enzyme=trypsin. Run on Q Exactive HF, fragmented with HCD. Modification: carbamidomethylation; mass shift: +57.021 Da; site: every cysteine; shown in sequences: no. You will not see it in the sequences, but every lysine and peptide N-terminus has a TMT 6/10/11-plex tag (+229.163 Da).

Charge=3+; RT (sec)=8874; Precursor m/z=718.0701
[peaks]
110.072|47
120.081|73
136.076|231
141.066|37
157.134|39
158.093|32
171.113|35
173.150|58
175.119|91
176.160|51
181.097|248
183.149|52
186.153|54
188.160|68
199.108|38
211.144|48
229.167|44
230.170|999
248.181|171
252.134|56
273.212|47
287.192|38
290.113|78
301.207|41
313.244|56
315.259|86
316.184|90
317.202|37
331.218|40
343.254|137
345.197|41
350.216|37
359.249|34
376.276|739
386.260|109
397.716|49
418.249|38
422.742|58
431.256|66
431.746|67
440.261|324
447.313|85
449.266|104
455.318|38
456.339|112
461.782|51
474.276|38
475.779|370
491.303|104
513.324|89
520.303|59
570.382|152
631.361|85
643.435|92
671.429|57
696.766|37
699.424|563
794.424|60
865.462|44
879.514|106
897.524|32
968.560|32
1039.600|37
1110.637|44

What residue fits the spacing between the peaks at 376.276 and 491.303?
With a residue mass of 115.027, aspartate (D) matches the gap of 115.027.

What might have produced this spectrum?
IINEPTAAALAYGM[Oxidation]DK, probability 90%

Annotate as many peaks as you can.
376.276 = y1, 491.303 = y2, 343.254 = b1, 456.339 = b2, 570.382 = b3, 699.424 = b4, 897.524 = b6, 968.560 = b7, 1039.600 = b8, 1110.637 = b9, 359.249 = y1-NH3, 474.276 = y2-NH3, 631.361 = y4-CH4SO, 794.424 = y5-CH4SO, 865.462 = y6-CH4SO, 879.514 = b6-H2O, 315.259 = a1, 671.429 = a4, 136.076 = Y immonium, 230.170 = cleaved tag

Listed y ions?
y1 and y2.

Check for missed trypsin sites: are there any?
Count: 0.